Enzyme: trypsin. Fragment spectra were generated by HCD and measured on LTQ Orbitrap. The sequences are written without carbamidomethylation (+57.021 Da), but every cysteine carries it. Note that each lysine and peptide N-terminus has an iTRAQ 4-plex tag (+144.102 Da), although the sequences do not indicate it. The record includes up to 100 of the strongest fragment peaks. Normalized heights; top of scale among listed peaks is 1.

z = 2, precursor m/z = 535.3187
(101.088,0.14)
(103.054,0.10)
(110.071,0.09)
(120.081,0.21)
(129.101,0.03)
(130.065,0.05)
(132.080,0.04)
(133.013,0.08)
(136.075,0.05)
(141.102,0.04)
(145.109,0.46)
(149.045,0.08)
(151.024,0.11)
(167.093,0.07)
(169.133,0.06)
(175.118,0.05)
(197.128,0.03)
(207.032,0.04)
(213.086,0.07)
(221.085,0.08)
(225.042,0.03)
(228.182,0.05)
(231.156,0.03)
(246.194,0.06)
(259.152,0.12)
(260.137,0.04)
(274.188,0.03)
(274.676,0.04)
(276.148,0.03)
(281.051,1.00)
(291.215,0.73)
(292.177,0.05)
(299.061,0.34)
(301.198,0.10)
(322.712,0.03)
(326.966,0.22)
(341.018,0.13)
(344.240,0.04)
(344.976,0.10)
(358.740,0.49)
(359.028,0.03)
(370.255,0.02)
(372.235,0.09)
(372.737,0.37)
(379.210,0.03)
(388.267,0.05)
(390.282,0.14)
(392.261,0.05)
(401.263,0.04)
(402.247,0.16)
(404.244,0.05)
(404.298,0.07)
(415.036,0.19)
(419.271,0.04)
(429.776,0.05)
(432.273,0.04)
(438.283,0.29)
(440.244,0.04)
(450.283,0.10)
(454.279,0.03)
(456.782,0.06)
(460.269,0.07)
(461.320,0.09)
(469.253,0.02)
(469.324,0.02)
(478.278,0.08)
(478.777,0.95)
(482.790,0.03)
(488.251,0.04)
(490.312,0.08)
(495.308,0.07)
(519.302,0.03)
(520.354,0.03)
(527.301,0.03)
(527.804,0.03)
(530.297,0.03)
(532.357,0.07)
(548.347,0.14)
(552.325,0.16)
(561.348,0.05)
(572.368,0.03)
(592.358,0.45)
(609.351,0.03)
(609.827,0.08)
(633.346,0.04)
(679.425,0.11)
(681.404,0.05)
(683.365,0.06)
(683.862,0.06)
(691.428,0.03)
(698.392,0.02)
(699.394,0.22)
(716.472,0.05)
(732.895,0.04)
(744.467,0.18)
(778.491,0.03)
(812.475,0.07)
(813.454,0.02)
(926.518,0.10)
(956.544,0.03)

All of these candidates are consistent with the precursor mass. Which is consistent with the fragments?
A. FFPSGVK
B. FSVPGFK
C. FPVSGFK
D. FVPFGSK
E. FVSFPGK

FSVPGFK, listed as B. Matched b and y fragment ions: 3 for A, 8 for B, 5 for C, 2 for D and 4 for E.

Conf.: confident
Matched peaks:
291.215  y1 +K
438.283  y2 +F
495.308  y3 +G
592.358  y4 +P
691.428  y5 +V
292.177  b1 +F
379.210  b2 +S
478.278  b3 +V
274.188  y1-NH3
460.269  b3-H2O
450.283  a3
120.081  immonium F
145.109  intact tag